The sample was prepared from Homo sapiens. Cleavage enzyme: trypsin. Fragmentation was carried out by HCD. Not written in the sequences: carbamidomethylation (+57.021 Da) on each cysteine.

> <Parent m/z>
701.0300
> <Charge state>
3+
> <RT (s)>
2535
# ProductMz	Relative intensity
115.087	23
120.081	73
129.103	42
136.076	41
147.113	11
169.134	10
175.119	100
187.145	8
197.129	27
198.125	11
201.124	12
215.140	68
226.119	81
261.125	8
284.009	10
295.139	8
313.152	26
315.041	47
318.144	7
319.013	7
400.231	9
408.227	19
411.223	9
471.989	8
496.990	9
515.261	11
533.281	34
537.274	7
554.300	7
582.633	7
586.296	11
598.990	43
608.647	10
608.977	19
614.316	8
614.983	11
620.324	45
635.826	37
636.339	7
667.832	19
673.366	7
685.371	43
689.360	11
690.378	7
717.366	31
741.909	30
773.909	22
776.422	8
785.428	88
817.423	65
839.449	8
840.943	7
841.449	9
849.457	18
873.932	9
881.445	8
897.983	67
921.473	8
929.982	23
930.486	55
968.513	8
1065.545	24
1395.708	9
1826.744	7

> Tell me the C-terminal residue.
Arginine, written R.

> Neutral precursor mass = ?
2100.068 Da, from (m/z − 1.00728) × 3.

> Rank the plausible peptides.
ELPQSIVYKYM[+15.9949]SIRSDR
ID confidence: 0.99

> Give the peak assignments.
136.076 imm. Y; 175.119 y1; 215.140 a2; 295.139 internal-PQS-H2O; 313.152 internal-PQS; 533.281 y4; 537.274 b5-H2O; 554.300 y9-CH4SO(2+); 586.296 y9(2+); 620.324 y15(3+); 667.832 y10(2+); 685.371 y11-CH4SO(2+); 717.366 y11(2+); 741.909 y12-CH4SO(2+); 773.909 y12(2+); 785.428 y13-CH4SO(2+); 817.423 y13(2+); 897.983 y15-CH4SO(2+); 921.473 y15-NH3(2+); 929.982 y15(2+)